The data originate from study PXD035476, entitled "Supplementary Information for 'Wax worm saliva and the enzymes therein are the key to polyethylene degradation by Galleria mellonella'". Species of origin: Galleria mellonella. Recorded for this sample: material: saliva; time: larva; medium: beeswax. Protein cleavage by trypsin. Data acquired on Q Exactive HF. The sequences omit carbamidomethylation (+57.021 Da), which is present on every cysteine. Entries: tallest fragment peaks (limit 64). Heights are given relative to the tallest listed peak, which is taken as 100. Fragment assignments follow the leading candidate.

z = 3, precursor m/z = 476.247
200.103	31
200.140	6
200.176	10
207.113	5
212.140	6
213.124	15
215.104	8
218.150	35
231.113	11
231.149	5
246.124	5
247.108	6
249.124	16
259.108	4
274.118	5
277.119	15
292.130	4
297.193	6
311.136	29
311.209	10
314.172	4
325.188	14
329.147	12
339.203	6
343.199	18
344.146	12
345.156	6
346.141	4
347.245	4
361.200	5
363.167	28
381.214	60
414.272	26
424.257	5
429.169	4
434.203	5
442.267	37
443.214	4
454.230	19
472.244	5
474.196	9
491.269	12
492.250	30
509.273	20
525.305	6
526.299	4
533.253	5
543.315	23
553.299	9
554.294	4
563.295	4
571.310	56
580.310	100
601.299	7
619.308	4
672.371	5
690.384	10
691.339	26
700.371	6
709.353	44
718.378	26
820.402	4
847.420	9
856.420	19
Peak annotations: y2 +AK = 218.15; y3 +Y = 381.21; y4 +Q = 509.27; y5 +A = 580.31; y6 +E = 709.35; y7 +F = 856.42; b3 +KVD = 343.20; b4 +V = 442.27; b5 +E = 571.31; b6 +F = 718.38; b7 +E = 847.42; y2-H2O = 200.14; y4-NH3 = 492.25; y6-H2O = 691.34; b3-H2O = 325.19; b4-H2O = 424.26; b4-NH3++ = 213.12; b5-H2O = 553.30; b6-H2O = 700.37; a2 = 200.18; a4 = 414.27; a5 = 543.32; a6 = 690.38; internal AQ = 200.10; internal VD = 215.10; internal EF-CO = 249.12; internal EF-H2O = 259.11; internal EF = 277.12; internal QY = 292.13; internal EAQ-H2O = 311.14; internal VDV = 314.17; internal EAQ = 329.15; internal DVE = 344.15; internal AQY = 363.17; internal AQYA = 434.20; internal VDVE = 443.21
Best candidate: KVDVEFEAQYAK
Match confidence: near certain
Mods: none
Formula: C65H99N15O21
Calculated monoisotopic mass: 1425.7140 Da
Explained intensity: 81%
Bonds covered: 8 of 11
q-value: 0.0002
Taxon: Galleria mellonella
Measured neutral mass: 1425.719 Da
Order not fixed by the main ion series: K1-D3, A11-K12